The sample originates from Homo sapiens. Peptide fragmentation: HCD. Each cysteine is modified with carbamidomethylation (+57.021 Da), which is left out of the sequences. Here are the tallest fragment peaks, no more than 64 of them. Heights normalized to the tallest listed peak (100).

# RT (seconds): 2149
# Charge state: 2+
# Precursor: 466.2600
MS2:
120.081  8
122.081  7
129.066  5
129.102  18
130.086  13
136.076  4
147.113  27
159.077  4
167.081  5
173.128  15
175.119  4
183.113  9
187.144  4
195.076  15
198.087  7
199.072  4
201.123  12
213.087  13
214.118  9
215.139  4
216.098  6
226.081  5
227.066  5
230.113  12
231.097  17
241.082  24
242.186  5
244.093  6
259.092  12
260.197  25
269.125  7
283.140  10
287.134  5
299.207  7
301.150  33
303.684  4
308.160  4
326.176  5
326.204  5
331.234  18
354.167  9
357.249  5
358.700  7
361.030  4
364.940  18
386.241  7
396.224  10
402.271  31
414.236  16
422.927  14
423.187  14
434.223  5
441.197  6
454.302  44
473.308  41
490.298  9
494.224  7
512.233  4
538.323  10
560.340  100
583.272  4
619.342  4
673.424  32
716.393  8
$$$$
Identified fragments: y1 +K 147.11; y2 +I 260.20; y3 +A 331.23; y4 +A 402.27; y5 +A 473.31; y6 +S 560.34; y7 +L 673.42; b2 +EE 259.09; y1-H2O 129.10; y1-NH3 130.09; y2-H2O 242.19; b2-H2O 241.08; b3-H2O 354.17; b4-H2O 441.20; b5-H2O 512.23; b6-H2O 583.27; a2 231.10; internal SA 159.08; internal LS-CO 173.13; internal LS-H2O 183.11; internal LS 201.12; internal AAA 214.12; internal SAA 230.11; internal SAAA 301.15
ID: EELSAAAIK (likely, 70%); else EEISAAAIK (unlikely, 30%)
The sequence fits with Ile and with Leu.